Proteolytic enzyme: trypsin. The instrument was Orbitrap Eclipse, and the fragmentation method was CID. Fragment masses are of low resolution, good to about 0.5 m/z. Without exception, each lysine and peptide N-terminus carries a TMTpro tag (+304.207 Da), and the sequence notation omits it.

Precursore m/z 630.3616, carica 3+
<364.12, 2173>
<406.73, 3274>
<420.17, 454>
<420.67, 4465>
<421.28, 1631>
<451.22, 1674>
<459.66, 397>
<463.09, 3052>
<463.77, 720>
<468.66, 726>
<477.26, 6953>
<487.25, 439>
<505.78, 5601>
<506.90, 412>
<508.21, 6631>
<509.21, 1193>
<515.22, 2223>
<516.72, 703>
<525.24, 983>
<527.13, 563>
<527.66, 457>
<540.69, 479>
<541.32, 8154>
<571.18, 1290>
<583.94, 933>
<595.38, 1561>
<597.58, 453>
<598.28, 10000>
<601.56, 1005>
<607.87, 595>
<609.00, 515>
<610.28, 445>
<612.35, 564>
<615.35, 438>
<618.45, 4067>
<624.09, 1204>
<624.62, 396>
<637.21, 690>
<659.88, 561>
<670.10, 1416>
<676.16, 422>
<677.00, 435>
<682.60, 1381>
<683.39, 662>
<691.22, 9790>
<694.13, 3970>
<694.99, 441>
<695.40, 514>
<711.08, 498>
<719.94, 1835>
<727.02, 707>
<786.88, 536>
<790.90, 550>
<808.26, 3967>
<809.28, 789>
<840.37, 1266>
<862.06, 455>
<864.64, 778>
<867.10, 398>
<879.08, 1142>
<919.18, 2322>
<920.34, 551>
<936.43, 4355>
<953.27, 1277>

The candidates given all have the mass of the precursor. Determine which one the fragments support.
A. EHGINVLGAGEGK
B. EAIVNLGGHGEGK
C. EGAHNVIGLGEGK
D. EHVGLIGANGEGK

D, that is, EHVGLIGANGEGK. The number of matched b and y ions is 10 for A, 9 for B, 11 for C and 24 for D.

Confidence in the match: very high
Fragment assignments:
364.12,b4++
420.67,b5++
451.22,y1
477.26,b6++
505.78,b7++
508.21,y2
509.21,y2 iso1
525.24,y8++
541.32,b8++
571.18,b2
598.28,b9++
610.28,y10++
637.21,y3
659.88,y11++
691.22,b11++
694.13,y4
694.99,y4 iso1
719.94,b12++
808.26,y5
809.28,y5 iso1
840.37,b5
936.43,y7